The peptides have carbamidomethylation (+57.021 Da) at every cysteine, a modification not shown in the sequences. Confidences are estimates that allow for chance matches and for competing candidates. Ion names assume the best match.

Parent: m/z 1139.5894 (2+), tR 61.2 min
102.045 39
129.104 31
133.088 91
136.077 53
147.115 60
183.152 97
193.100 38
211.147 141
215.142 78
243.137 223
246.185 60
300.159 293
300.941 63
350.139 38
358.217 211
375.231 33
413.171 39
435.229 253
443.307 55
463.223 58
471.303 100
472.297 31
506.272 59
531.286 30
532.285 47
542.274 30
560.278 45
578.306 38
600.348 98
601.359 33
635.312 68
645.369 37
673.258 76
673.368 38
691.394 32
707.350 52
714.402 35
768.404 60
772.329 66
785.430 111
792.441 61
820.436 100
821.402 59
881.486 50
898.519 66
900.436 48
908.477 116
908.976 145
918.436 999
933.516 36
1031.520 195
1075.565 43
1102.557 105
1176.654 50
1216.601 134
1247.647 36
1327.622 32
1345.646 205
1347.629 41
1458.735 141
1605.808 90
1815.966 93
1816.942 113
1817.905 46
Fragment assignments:
* 129.104 = y1-H2O
* 136.077 = Y immonium
* 147.115 = y1
* 183.152 = int(PL-CO)
* 211.147 = int(PL)
* 215.142 = a2
* 243.137 = b2
* 246.185 = y2
* 300.159 = b3
* 350.139 = int(EGY)
* 358.217 = int(PLF)
* 375.231 = y3
* 413.171 = int(PGEE)
* 435.229 = a4
* 463.223 = b4
* 471.303 = int(PLFI)
* 506.272 = y4
* 532.285 = a5
* 560.278 = b5
* 600.348 = int(PLFIE)
* 635.312 = y5
* 645.369 = a6
* 673.258 = int(PGEEME)
* 673.368 = b6
* 792.441 = a7
* 820.436 = b7
* 908.477 = y16²⁺
* 908.976 = y16²⁺ isotope
* 918.436 = y8
* 933.516 = b8
* 1031.520 = y9
* 1102.557 = y10
* 1216.601 = y11
* 1247.647 = b11
* 1345.646 = y12
* 1458.735 = y13
* 1605.808 = y14
Best match: IEGYPLFIENALPGEEMEVK
Confidence in the match: 99%
Alternative assignments: none close
Chemical formula: C104H160N22O33S
Error: +17.7 ppm
Explained intensity: 76%
Bond coverage: 16 of 19

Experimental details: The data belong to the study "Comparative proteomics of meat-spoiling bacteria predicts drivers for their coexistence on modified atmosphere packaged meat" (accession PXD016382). Conditions of this sample: material: bacterial cells; medium: meat simulation medium; time: exponential growth phase. Proteolysis: trypsin. Which instrument and fragmentation? Q Exactive HF-X and HCD.